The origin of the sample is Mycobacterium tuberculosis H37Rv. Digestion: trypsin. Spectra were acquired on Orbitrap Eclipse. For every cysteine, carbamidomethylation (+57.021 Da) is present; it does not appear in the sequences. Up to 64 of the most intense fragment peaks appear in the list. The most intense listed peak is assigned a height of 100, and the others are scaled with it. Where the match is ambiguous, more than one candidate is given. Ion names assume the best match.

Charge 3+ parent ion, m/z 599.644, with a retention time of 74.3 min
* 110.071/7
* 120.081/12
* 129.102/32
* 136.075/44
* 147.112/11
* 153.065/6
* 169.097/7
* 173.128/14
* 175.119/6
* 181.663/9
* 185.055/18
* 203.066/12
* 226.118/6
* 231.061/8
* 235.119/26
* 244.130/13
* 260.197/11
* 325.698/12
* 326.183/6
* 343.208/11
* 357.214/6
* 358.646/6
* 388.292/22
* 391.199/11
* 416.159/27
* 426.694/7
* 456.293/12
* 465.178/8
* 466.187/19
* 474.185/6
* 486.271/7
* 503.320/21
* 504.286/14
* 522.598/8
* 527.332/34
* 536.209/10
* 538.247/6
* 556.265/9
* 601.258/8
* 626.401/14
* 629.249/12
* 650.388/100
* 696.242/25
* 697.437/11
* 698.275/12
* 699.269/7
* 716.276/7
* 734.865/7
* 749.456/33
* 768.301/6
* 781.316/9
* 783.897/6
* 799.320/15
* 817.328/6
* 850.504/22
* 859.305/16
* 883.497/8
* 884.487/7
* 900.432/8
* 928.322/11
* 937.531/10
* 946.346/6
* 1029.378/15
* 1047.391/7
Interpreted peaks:
m/z 175.119: y1+
m/z 343.208: y3+
m/z 456.293: y4+
m/z 527.332: y5+
m/z 626.401: y6+
m/z 697.437: y7+
m/z 883.497: y9+
m/z 326.183: y3-NH3+
Best match: SSNGQPEITDAAVALPAR - probable, 90%
PTMs: none
Calculated monoisotopic mass: 1795.9064 Da
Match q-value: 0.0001
From protein: 3'-phosphoadenosine 5'-phosphate phosphatase (cysQ, P9WKJ1)
Precursor neutral mass: 1795.910 Da
Order not shown by the fragments: S1-T9, D10-A11, P16-A17
Likely also present: DDPHACYSTVFDKLK [z=3] - y1+ 147.112, b2+ 231.061, y2+ 260.197, y3+ 388.292, y4+ 503.320, b5+ 536.209, y5+ 650.388, b6+ 696.242, y6+ 749.456, y7+ 850.504, b7+ 859.305, y8+ 937.531, b9+ 1047.391